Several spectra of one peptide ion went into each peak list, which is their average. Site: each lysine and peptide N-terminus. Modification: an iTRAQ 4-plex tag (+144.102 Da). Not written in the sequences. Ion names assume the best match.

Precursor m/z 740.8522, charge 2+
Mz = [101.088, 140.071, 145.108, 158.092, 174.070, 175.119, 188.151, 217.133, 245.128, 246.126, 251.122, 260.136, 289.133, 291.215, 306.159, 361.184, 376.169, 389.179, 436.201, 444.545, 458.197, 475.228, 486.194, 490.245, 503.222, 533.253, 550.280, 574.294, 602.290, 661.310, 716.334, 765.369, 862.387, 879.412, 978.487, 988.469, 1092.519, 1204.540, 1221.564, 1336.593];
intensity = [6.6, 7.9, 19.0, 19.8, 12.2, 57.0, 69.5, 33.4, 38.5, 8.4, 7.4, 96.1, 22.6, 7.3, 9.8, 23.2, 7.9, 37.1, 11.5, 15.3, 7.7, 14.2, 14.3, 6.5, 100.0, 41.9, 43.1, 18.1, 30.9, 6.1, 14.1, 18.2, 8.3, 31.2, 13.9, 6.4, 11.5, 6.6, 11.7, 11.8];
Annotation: 175.119 y1 +R, 306.159 y2 +M, 550.280 y4 +PF, 765.369 y6 +SQ, 879.412 y7 +N, 978.487 y8 +V, 1092.519 y9 +N, 1221.564 y10 +E, 260.136 b1 +D, 389.179 b2 +E, 503.222 b3 +N, 602.290 b4 +V, 716.334 b5 +N, 158.092 y1-NH3, 289.133 y2-NH3, 436.201 y3-NH3, 533.253 y4-NH3, 661.310 y5-NH3, 862.387 y7-NH3, 1204.540 y10-NH3, 486.194 b3-NH3, 361.184 a2, 475.228 a3, 574.294 a4, 217.133 int PF-CO, 245.128 int PF, 376.169 int PFM, 145.108 intact tag
Sequence: DENVNSQPFMR
Est. probability: 0.99
Chemical formula: C59[13C]3H97N18[15N]O21S | Monoisotopic mass: 1479.6898 Da | Backbone bonds with an ion: 8 of 10 | Order taken from the database: S6-Q7, P8-F9

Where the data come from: This one is from Arabidopsis thaliana. Note that fragmentation was by HCD.